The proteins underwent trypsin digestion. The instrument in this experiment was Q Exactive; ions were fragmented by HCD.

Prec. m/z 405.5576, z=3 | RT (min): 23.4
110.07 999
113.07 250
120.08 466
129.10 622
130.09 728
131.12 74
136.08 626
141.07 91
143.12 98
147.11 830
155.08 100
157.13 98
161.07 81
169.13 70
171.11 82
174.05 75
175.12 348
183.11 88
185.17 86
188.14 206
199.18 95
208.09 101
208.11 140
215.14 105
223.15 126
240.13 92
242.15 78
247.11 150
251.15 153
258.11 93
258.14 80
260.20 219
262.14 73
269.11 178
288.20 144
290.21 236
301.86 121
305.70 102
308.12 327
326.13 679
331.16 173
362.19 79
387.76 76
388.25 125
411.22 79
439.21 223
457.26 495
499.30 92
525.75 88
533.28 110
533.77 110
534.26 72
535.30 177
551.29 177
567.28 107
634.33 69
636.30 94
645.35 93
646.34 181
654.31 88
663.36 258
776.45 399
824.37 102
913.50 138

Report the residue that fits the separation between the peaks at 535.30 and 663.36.
Gap 128.06: glutamine (Q), residue mass 128.06.

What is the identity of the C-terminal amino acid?
The residue is lysine (K).

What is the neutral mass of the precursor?
With 1.00728 as the proton mass, (m/z − 1.00728) × 3 = 1213.651 Da.

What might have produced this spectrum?
LGMHLQSSTLK (99%)

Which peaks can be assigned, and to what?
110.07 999 immonium H
113.07 250 n/a
120.08 466 n/a
129.10 622 y1-H2O
130.09 728 y1-NH3
131.12 74 n/a
136.08 626 n/a
141.07 91 n/a
143.12 98 a2
147.11 830 y1
155.08 100 n/a
157.13 98 n/a
161.07 81 n/a
169.13 70 n/a
171.11 82 b2
174.05 75 n/a
175.12 348 n/a
183.11 88 n/a
185.17 86 n/a
188.14 206 n/a
199.18 95 n/a
208.09 101 n/a
208.11 140 n/a
215.14 105 n/a
223.15 126 n/a
240.13 92 n/a
242.15 78 n/a
247.11 150 n/a
251.15 153 n/a
258.11 93 n/a
258.14 80 n/a
260.20 219 y2
262.14 73 n/a
269.11 178 n/a
288.20 144 n/a
290.21 236 n/a
301.86 121 n/a
305.70 102 n/a
308.12 327 n/a
326.13 679 int. GMH
331.16 173 n/a
362.19 79 n/a
387.76 76 n/a
388.25 125 n/a
411.22 79 a4
439.21 223 b4
457.26 495 y8 2+
499.30 92 n/a
525.75 88 n/a
533.28 110 n/a
533.77 110 n/a
534.26 72 n/a
535.30 177 y5
551.29 177 y10 2+
567.28 107 n/a
634.33 69 n/a
636.30 94 n/a
645.35 93 y6-H2O
646.34 181 y6-NH3
654.31 88 n/a
663.36 258 y6
776.45 399 y7
824.37 102 n/a
913.50 138 y8

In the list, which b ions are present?
b2 and b4.

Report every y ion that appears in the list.
y1, y2, y5, y6, y7, y8 and y10.

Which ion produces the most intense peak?
The signal at m/z 110.07 is annotated immonium H: the immonium ion of histidine.